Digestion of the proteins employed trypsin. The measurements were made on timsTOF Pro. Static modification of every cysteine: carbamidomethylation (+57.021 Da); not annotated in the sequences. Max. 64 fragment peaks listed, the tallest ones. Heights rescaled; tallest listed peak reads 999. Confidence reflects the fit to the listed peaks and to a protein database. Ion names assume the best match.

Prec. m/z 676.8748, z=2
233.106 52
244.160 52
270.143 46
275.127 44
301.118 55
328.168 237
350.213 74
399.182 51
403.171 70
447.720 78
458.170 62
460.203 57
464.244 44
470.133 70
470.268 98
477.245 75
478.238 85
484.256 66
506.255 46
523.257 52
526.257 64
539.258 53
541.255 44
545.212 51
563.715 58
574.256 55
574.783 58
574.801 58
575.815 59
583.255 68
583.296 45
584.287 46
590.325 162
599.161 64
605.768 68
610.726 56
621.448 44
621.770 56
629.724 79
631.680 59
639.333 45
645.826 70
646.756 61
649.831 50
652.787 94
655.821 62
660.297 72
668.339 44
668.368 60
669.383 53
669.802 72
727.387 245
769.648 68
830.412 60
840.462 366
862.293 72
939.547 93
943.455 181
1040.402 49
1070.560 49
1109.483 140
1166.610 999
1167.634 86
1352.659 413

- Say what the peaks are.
  y5 at 477.25, y6 at 590.33, y7 at 727.39, y8 at 840.46, y9 at 939.55, y9^2+ at 470.27, y10 at 1070.56, y11 at 1167.63, y11-NH3^2+ at 575.82, p-NH3^2+ at 668.37, internal PMV at 328.17

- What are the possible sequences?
  GKPMVIHLGGTSR (prob. 99%)

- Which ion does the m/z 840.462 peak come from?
  The ion observed at m/z 840.462 is y8. It represents the last 8 residues (IHLGGTSR), charge 1+.

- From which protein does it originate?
  Scinderin like a (A0A8C7QK77, Oncorhynchus mykiss), residues 505 to 517 (not unique: other genes encoding it, 10).

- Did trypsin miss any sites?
  No missed sites.

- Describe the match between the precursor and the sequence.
  Error in ppm: -3.2 (calculated m/z 676.8770).